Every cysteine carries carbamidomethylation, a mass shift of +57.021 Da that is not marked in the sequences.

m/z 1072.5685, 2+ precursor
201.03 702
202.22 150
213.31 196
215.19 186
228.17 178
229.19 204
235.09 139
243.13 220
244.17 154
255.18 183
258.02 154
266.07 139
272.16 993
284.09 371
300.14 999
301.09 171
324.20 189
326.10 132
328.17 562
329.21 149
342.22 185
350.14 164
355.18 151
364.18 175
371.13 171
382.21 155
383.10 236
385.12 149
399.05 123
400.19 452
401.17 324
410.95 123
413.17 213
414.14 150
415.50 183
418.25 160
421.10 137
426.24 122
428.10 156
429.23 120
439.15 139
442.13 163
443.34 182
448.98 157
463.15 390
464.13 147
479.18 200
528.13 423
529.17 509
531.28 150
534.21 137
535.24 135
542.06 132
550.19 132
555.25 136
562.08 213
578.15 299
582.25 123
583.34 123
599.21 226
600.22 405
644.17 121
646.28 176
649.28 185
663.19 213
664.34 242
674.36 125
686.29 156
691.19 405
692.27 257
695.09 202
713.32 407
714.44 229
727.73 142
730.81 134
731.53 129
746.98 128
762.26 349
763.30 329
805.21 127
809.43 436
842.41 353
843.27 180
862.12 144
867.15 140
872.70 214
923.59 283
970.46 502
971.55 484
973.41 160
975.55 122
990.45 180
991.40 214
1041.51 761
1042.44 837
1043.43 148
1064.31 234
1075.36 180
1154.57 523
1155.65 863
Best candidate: AEVLDYAVELAQELAEKPR
Confidence: 0.99
Modifications: none
Formula: C95H154N24O32
Precursor error: +3.0 ppm
Bonds covered: 14 of 18
From protein: Bacillaene synthase decarboxylase PksI (pksI, P40802)
Species: Bacillus subtilis
Residues the ladder does not order: A1-E2, V8-E9, K17-R19
Identified fragments: {"b2": 201.03, "y2 or a3": 272.16, "b3": 300.14, "y3-H2O": 382.21, "a4": 385.12, "y3": 400.19, "b4": 413.17, "b5": 528.13, "y4": 529.17, "y5-H2O": 582.25, "y5": 600.22, "b6": 691.19, "y6": 713.32, "y6 iso1": 714.44, "b7": 762.26, "y7": 842.41, "y8": 970.46, "b9": 990.45, "y9": 1041.51, "y10": 1154.57}

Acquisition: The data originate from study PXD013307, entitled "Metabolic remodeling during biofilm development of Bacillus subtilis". Organism: Bacillus subtilis subsp. subtilis NCIB 3610 = ATCC 6051 = DSM 10. Sample conditions: strain: NCIB 3610; material: pellicle biofilm cells; time: 28 h. Protease used: trypsin. Precursors were fragmented using HCD. Low-resolution MS/MS; allow 0.5 m/z on fragment masses.